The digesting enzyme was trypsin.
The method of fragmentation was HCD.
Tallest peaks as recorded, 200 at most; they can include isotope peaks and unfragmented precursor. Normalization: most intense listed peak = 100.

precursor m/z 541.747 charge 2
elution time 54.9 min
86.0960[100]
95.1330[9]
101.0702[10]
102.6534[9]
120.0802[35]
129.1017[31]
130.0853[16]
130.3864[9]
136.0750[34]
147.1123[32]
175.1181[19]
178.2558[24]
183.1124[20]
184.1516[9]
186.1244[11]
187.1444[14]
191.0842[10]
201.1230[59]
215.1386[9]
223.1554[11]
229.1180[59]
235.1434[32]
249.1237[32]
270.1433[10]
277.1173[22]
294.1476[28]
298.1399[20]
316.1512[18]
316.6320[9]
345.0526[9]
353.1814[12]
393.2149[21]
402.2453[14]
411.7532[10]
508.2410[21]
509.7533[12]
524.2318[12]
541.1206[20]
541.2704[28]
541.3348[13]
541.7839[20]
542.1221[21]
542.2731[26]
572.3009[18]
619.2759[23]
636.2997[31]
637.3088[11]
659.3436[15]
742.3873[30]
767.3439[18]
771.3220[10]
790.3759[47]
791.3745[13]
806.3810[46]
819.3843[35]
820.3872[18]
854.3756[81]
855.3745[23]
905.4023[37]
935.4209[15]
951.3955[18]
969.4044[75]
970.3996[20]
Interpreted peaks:
* 86.0960 = imm(L/I)
* 101.0702 = imm(Q)
* 129.1017 = y1-H2O
* 130.0853 = y1-NH3
* 147.1123 = y1
* 201.1230 = a2
* 229.1180 = b2
* 277.1173 = y2-NH3
* 294.1476 = y2
* 298.1399 = b3-H2O
* 316.1512 = b3
* 393.2149 = y3
* 508.2410 = y4
* 572.3009 = y5-CH4SO
* 619.2759 = y5-NH3
* 636.2997 = y5
* 637.3088 = y5+i
* 767.3439 = y6
* 771.3220 = b7-H2O
* 790.3759 = y7-CH4SO
* 791.3745 = y7-CH4SO+i
* 854.3756 = y7
* 855.3745 = y7+i
* 905.4023 = y8-CH4SO
* 951.3955 = y8-H2O
* 969.4044 = y8
* 970.3996 = y8+i
Candidate peptides:
1) IN[Deamidated]SMQDVM[Oxidation]K: 99%
Modifications: deamidation on N2 and oxidation on M8
Formula: C43H75N11O17S2
Calculated monoisotopic mass: 1081.4784 Da
Share of listed intensity explained: 57%
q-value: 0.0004